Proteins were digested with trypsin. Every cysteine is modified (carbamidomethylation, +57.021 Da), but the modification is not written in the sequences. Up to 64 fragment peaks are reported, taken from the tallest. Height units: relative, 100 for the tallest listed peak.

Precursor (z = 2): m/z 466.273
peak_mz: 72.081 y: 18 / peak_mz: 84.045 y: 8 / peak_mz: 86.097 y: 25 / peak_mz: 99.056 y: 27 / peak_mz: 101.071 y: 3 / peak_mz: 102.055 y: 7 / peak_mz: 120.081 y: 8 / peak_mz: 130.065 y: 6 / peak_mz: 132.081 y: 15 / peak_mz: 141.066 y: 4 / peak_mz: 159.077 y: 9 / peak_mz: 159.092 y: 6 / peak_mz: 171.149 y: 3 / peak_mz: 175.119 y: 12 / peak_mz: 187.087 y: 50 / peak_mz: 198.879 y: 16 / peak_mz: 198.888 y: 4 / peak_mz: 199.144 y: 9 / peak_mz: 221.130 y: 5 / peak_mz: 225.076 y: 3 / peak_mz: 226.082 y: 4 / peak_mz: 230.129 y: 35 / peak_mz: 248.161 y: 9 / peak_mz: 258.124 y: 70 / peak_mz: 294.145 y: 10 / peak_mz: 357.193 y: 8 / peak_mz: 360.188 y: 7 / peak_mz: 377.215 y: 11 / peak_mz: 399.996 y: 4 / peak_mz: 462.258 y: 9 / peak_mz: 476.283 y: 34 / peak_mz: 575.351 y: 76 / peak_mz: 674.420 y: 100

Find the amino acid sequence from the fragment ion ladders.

With m/z 466.273 and charge 2+, the precursor has a neutral mass of 930.531 Da.

In the y series, reading runs from the C-terminus and begins at water plus a proton (19.018):
y1 175.119: +156.101 = R
y3 377.215: +202.096 = possibly A + M, or T + T (order not shown)
y4 476.283: +99.068 = V
y5 575.351: +99.068 = V
y6 674.420: +99.069 = V
Whole peptide (MH+) minus the last y ion: 257.12 = possibly A + W, or E + K, or E + Q (order not shown)

The b series goes from the N-terminus, and its starting value is a proton (1.007):
b2 258.124: +257.117 = possibly A + W, or E + Q (order not shown)
b3 357.193: +99.069 = V

Combined: [257.117]VVV[202.096]R. These steps give only the mass of each gap.

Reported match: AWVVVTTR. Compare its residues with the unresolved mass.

The gap of 257.117 is AW, calculated 257.116.
The gap of 202.096 is TT, calculated 202.095.
The peptide's calculated mass is 930.529 Da.

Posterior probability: 99%
Matched peaks:
72.08 imm V
159.09 imm W
171.15 int. VV-CO
175.12 y1+
199.14 int. VV
230.13 a2+
258.12 b2+
357.19 b3+
360.19 y3-NH3+
377.22 y3+
476.28 y4+
575.35 y5+
674.42 y6+